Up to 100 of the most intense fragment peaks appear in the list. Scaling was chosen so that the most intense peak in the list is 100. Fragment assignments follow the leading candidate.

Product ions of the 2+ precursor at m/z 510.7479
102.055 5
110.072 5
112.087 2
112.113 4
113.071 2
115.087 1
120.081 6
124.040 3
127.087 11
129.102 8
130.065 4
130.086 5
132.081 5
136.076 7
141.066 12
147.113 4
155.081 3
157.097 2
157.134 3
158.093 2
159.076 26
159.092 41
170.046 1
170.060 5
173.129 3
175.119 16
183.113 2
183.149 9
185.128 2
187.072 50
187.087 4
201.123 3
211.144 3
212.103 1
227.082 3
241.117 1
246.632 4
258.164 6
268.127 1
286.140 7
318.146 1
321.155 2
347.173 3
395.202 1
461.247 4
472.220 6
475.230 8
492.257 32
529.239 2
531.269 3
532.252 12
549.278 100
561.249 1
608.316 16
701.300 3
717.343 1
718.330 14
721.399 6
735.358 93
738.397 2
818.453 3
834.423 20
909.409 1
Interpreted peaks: [(175.119, "y(1) +R"), (395.202, "y(3) +GY"), (492.257, "y(4) +P"), (246.632, "y(4)^2+"), (549.278, "y(5) +G"), (735.358, "y(6) +W"), (834.423, "y(7) +V"), (187.072, "b(2) +GE"), (286.140, "b(3) +V"), (472.220, "b(4) +W"), (529.239, "b(5) +G"), (158.093, "y(1)-NH3"), (321.155, "y(2)-NH3"), (475.230, "y(4)-NH3"), (532.252, "y(5)-NH3"), (718.330, "y(6)-NH3"), (268.127, "b(3)-H2O"), (159.076, "a(2)"), (127.087, "int(GP-CO)"), (155.081, "int(GP)"), (212.103, "int(GPG)"), (318.146, "int(PGY)"), (102.055, "imm. E"), (112.087, "imm. R-NH3"), (136.076, "imm. Y"), (159.092, "imm. W")]
Ranking:
1) GEVWGPGYR, 99%
Modified residues: none | Molecular formula: C47H65N13O13 | Error: -1.2 ppm | Intensity explained: 76% | Bond coverage: 6 of 8 | Protein: Thyroid receptor-interacting protein 6 (TRIP6, Q15654) | Position in protein: 206-214 | Protein's organism: Homo sapiens | Order not fixed by the main ion series: G1-E2, G7-Y8

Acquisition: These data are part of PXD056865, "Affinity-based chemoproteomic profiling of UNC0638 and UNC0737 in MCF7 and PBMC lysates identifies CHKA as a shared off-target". The analysed material came from Homo sapiens. Experimental condition: strain: MCF7; material: whole cell lysate; extract: affinity pull-down on immobilised UNC0965 (biotinylated UNC0638). Digestion: trypsin. Acquisition instrument: Q Exactive. Charge deconvolution was applied to those fragments whose charge was readable.